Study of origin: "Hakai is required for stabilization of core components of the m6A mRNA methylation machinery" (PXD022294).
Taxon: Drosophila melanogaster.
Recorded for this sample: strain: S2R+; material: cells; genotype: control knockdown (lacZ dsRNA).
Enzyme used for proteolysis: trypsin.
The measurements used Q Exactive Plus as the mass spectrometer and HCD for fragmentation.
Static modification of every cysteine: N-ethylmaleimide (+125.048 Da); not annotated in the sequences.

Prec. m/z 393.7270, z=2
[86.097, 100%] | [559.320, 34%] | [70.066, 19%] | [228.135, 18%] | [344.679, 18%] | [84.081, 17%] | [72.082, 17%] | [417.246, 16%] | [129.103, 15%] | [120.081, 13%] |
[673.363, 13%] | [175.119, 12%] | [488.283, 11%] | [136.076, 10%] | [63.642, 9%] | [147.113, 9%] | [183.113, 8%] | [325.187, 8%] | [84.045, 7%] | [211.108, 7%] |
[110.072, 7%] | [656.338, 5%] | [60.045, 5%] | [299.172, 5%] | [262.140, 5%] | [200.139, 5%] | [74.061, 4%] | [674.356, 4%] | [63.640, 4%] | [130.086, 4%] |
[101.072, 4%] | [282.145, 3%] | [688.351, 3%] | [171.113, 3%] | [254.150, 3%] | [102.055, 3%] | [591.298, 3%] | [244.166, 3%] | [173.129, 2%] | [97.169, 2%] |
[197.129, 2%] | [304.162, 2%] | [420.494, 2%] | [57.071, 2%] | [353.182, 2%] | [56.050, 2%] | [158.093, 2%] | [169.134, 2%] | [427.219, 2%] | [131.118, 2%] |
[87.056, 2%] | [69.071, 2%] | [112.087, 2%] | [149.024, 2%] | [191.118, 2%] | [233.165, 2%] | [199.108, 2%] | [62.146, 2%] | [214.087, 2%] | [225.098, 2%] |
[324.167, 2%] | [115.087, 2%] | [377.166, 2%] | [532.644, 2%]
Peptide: LNAALER (firm, 99%)
Elemental formula: C33H59N11O11
Explained intensity: 52%
Backbone bonds with an ion: 6 of 6
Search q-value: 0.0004
Stretches of unproven order: none
Interpreted peaks: y1+ at 175.119, y2+ at 304.162, y3+ at 417.246, y4+ at 488.283, y5+ at 559.320, y6+ at 673.363, b2+ at 228.135, b3+ at 299.172, y1-NH3+ at 158.093, y6-NH3+ at 656.338, b2-NH3+ at 211.108, b3-NH3+ at 282.145, b4-NH3+ at 353.182, a2+ at 200.139, imm. E-H2O at 84.045, imm. L/I at 86.097, imm. N at 87.056, imm. E at 102.055, imm. R-NH3 at 112.087